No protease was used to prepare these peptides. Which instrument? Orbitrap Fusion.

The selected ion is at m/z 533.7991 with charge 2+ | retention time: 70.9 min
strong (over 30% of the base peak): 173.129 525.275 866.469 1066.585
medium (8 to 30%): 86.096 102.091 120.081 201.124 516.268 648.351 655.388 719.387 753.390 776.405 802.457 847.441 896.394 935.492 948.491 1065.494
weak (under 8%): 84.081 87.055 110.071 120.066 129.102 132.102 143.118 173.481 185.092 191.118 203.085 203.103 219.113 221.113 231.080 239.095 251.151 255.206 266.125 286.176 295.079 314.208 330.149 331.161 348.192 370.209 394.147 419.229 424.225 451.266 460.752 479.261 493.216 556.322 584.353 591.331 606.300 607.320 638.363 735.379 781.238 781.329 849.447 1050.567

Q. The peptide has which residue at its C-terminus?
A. Residue: leucine or isoleucine (L/I).

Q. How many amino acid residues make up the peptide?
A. 9 amino acid residues.

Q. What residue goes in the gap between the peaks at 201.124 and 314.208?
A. A difference of 113.084 is observed; it matches leucine or isoleucine (L/I), residue mass 113.084.

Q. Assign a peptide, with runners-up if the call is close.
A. SILDLHQQL
Conf.: very high, 99%
Other contenders: -

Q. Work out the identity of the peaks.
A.
mz,ion
86.096,imm L/I
110.071,imm H
132.102,y1
173.129,a2
201.124,b2
314.208,b3
370.209,y3-H2O
479.261,internal LDLH
525.275,y4
638.363,y5
735.379,y6-H2O
753.390,y6
849.447,y7-NH3
866.469,y7
935.492,b8
1066.585,precursor
Likely interfering peptide: SLFAGGM[+15.9949]LRV, 2+, precursor 533.79. Ions: b3 348.192, b4 419.229, y5 591.331, y6 648.351, y7 719.387